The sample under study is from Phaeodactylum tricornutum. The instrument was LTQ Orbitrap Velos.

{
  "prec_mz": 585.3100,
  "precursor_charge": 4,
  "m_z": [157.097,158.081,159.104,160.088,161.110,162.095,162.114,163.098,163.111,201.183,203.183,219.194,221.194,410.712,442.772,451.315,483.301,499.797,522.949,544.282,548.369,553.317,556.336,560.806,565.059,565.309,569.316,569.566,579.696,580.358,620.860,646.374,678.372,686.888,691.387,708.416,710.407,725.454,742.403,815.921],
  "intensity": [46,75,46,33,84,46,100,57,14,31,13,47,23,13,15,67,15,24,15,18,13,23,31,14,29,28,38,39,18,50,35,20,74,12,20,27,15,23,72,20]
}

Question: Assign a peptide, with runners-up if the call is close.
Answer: [iTRAQ8plex]-M[Oxidation]K[iTRAQ8plex]NLEDQM[Oxidation]QEK[iTRAQ8plex] [0.99]

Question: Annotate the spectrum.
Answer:
451.32  y1
580.36  y2
708.42  y3
442.77  b2²⁺
499.80  b3²⁺
556.34  b4²⁺
620.86  b5²⁺
678.37  b6²⁺
742.40  b7²⁺
815.92  b8²⁺
691.39  y3-NH3
569.32  prec-CH4SO⁴⁺
569.57  prec-CH4SO⁴⁺+i

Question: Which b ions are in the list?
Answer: b2, b3, b4, b5, b6, b7 and b8.

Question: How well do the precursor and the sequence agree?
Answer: Against the calculated m/z of 585.3182, the error is -14.0 ppm.